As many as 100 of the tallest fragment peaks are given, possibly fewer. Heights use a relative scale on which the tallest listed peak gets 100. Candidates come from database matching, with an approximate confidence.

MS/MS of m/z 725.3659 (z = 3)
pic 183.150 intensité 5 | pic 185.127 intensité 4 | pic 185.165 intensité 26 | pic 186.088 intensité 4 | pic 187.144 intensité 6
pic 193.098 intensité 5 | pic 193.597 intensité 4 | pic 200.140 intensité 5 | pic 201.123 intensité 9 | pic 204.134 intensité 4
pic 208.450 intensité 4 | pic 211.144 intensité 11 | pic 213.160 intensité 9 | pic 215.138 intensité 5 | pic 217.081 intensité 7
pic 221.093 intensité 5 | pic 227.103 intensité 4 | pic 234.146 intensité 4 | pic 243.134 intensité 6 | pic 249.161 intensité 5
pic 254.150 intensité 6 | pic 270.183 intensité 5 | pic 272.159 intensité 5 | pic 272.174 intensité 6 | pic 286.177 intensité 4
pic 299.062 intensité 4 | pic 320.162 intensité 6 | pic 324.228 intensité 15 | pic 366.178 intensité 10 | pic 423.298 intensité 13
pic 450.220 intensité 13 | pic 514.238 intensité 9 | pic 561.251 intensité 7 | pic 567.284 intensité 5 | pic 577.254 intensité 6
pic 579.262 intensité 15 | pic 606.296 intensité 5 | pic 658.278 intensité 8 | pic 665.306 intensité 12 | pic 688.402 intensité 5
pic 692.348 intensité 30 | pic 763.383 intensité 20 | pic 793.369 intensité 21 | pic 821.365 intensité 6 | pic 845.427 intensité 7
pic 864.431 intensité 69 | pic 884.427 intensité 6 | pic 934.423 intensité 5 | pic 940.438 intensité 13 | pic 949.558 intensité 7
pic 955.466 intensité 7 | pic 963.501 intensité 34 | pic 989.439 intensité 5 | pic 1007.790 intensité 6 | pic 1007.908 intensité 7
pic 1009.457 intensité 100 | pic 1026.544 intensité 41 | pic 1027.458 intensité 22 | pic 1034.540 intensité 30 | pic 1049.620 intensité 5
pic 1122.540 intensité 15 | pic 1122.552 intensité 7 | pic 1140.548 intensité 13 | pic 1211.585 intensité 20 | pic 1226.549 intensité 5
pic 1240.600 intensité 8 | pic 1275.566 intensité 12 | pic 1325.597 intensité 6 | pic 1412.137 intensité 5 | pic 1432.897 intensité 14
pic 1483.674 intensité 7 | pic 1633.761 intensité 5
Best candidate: DLHPMAQFSIAVTALESESK
Confidence: firm
Modifications: none
Error: +1.5 ppm
Matched intensity: 60%
Cleavages seen: 13 of 19
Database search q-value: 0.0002
Precursor neutral mass: 2173.076 Da
Residues the ladder does not order: D1-H3, P4-A6, S17-E18, S19-K20
Ion assignments:
  185.127 internal-IA
  201.123 a2
  215.138 internal-LE-CO
  217.081 internal-ES
  234.146 y2
  243.134 internal-LE
  254.150 internal-SIA-H2O
  272.159 internal-SIA
  286.177 internal-TAL
  366.178 b3
  450.220 y4
  514.238 b9++
  561.251 y5-H2O
  579.262 y5
  606.296 b11++
  665.306 b6
  692.348 y6
  763.383 y7
  793.369 b7
  864.431 y8
  940.438 b8
  963.501 y9
  1009.457 b9-H2O
  1027.458 b9
  1034.540 y10
  1122.540 b10-H2O
  1140.548 b10
  1211.585 b11

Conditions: Species: Saccharomyces cerevisiae. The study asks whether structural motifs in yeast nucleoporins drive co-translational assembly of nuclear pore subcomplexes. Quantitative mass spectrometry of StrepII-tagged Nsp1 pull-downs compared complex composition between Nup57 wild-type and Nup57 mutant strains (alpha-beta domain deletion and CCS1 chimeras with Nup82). Sample details: material: affinity pull-down eluate. Enzymatic digestion was performed using trypsin. These spectra were measured on Orbitrap Fusion Lumos. The peak lists were processed by MaxQuant, which moves fragments of known charge to their 1+ m/z.